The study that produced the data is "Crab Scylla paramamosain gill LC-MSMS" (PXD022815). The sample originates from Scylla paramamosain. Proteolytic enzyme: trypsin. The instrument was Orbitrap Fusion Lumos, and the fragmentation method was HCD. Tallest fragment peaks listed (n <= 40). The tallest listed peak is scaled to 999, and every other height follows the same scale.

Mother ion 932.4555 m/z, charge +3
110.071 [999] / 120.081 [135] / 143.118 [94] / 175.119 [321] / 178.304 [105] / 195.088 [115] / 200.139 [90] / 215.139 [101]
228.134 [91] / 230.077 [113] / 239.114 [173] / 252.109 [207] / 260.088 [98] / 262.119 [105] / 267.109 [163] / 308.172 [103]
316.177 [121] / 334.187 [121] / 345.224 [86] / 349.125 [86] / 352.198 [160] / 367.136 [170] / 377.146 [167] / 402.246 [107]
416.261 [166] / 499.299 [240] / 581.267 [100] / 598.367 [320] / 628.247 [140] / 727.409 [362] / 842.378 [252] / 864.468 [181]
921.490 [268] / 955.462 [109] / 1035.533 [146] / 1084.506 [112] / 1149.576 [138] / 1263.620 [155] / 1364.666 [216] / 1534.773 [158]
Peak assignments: y1 = 175.12; y3 = 345.22; y4 = 416.26; b2 = 215.14; b3 = 352.20; b5 = 581.27; b7 = 842.38; b8 = 955.46; b9 = 1084.51; y5-CH4SO = 499.30; y6-CH4SO = 598.37; y7-CH4SO = 727.41; y8-CH4SO = 864.47; y9-CH4SO = 921.49; y10-CH4SO = 1035.53; y11-CH4SO = 1149.58; y12-CH4SO = 1263.62; y13-CH4SO = 1364.67; y15-CH4SO = 1534.77; b3-H2O = 334.19; int. HND = 367.14; int. NDF = 377.15; imm H = 110.07; imm F = 120.08
Hits:
* LTHNDFNIEIGITNNNGHEVM[Oxidation]AAVR, good, 90%
Precursor error: -0.4 ppm | Explained intensity: 73% | Cleavages seen: 9 of 24 | Observed mass: 2794.345 Da | Order taken from the database: L1-T2, N4-D5, F6-N7, I10-M21, A23-V24